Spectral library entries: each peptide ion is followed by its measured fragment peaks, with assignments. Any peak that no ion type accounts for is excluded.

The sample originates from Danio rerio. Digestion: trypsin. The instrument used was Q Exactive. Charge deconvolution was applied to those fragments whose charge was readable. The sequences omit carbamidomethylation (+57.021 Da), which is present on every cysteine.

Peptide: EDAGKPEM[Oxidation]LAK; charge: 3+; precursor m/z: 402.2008
102.055(0.08) a1
129.102(1.00) y1-H2O
130.086(0.14) y1-NH3
147.113(0.26) y1
200.139(0.04) y2-H2O
201.123(0.04) y2-NH3
217.081(0.04) a2
218.149(0.07) y2
227.066(0.18) b2-H2O
244.093(0.08) int DAG
245.077(0.03) b2
331.233(0.03) y3
374.137(0.06) int PEM[Oxidation]
414.272(0.03) y4-CH4SO
416.733(0.02) y7 2+
417.236(0.02) y7 2+ M+1
445.246(0.09) y8 2+
478.271(0.02) y4
543.312(0.04) y5-CH4SO
640.365(0.25) y6-CH4SO
704.363(0.54) y6
825.479(0.03) y8-CH4SO
896.519(0.07) y9-CH4SO
960.516(0.08) y9
Est. probability: 0.99

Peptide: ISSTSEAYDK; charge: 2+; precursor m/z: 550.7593
102.055(0.27) imm(E)
129.102(0.73) y1-H2O
130.086(0.44) y1-NH3
136.076(0.24) imm(Y)
147.113(1.00) y1
171.076(0.22) int ST-H2O
173.128(0.69) a2
183.113(0.08) b2-H2O
189.087(0.09) int ST
201.123(0.47) b2
217.081(0.12) int SE
262.139(0.20) y2
425.204(0.21) y3
496.237(0.27) y4
712.313(0.30) y6
813.357(0.25) y7
900.394(0.88) y8
987.427(1.00) y9
Est. probability: 0.99

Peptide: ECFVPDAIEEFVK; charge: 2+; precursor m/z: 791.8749
102.055(0.06) a1
120.081(0.56) imm(F)
129.102(0.09) y1-H2O
130.086(0.07) y1-NH3
147.112(0.12) y1
169.134(0.03) int VP-CO
185.092(0.06) int PD-CO
185.128(0.03) int AI
197.129(0.05) int VP
213.087(0.05) int PD
259.093(0.03) int EE
262.085(0.03) a2
272.070(0.27) b2-H2O
284.123(0.10) int PDA
290.080(0.32) b2
393.249(0.04) y3
397.207(0.02) int PDAI
419.138(0.25) b3-H2O
437.148(0.24) b3
522.291(0.04) y4
651.334(0.05) y5
655.294(0.03) int PDAIEE
835.456(0.09) y7
1047.534(1.00) y9
1293.673(0.05) y11
Est. probability: 0.99